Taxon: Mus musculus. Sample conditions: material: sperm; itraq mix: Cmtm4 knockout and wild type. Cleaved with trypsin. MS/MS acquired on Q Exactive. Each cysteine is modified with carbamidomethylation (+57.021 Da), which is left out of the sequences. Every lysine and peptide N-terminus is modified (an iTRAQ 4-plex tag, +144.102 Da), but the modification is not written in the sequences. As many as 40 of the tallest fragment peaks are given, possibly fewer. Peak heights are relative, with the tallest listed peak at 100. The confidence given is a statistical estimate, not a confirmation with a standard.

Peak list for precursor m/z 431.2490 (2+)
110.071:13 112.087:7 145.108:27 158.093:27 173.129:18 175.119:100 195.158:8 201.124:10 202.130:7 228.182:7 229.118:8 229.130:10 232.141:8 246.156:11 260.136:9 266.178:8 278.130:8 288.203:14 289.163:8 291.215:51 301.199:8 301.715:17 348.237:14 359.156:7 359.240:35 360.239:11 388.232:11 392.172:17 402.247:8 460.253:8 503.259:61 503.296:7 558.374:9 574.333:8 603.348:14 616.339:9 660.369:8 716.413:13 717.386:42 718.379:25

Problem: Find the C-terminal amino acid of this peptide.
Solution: Arginine [R].

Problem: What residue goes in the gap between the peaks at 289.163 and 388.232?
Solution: Gap: 99.069 | Match: valine (V) | Residue mass: 99.068

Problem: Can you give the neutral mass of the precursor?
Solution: Taking the proton mass 1.00728 off the m/z and then multiplying by 2 gives 860.483 Da.

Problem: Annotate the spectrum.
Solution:
175.12: y1
246.16: y2
359.24: y3
660.37: y6
202.13: b1
289.16: b2
388.23: b3
503.26: b4
616.34: b5
158.09: y1-NH3
229.13: y2-NH3
360.24: a3
201.12: DL-CO internal
229.12: DL internal
112.09: immonium R-NH3
145.11: whole tag

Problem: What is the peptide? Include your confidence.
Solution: GSVDLAR (near certain)

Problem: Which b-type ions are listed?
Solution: b1, b2, b3, b4 and b5.

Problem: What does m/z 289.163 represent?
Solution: The ion at m/z 289.163 is b2, corresponding to the first 2 residues (GS), charge 1+.

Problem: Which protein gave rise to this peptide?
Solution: Monofunctional C1-tetrahydrofolate synthase, mitochondrial (Mthfd1l, Q3V3R1), residues 836 to 842.

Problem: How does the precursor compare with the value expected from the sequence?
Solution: Calc. m/z 431.2492, error -0.4 ppm.